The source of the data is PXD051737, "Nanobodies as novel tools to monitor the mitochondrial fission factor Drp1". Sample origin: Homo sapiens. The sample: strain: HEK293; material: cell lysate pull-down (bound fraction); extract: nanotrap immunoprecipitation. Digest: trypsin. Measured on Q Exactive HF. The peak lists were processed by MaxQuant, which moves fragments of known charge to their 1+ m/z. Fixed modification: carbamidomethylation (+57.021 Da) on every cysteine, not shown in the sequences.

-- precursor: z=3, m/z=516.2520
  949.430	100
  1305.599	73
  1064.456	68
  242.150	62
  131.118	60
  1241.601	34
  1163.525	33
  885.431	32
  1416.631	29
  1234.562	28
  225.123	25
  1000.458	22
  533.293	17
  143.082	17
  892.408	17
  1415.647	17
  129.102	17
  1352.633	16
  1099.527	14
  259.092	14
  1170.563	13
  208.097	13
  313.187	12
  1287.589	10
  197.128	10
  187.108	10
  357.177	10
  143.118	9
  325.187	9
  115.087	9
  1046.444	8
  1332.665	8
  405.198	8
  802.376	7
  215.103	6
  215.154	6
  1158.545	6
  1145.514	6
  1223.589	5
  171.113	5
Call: LQAAVDGPM(ox)DKKEE
Estimated confidence: 0.99
PTMs: oxidation on M9
Elemental formula: C64H107N17O25S
Calculated monoisotopic mass: 1545.7345 Da
Mass error: -0.2 ppm
Cleavages seen: 8 of 13
Protein: B-cell receptor-associated protein 31 (BCAP31, P51572)
Species: Homo sapiens
Residues the ladder does not order: L1-Q2, P8-D10, K12-E14
Matched peaks: 115.09 int. AA-CO | 143.08 int. AA | 143.12 int. AV-CO | 171.11 int. AV | 187.11 int. VD-CO | 215.10 int. VD | 225.12 b2-NH3 | 242.15 b2 | 259.09 y2-H2O | 313.19 b3 | 357.18 int. AAVD | 405.20 y3 | 533.29 y4 | 885.43 y8-CH4SO | 892.41 y7 | 949.43 y8 | 1000.46 y9-CH4SO | 1046.44 y9-H2O | 1064.46 y9 | 1099.53 y10-CH4SO | 1145.51 y10-H2O | 1163.53 y10 | 1170.56 y11-CH4SO | 1234.56 y11 | 1241.60 y12-CH4SO | 1287.59 y12-H2O | 1305.60 y12 | 1415.65 y13-H2O | 1416.63 y13-NH3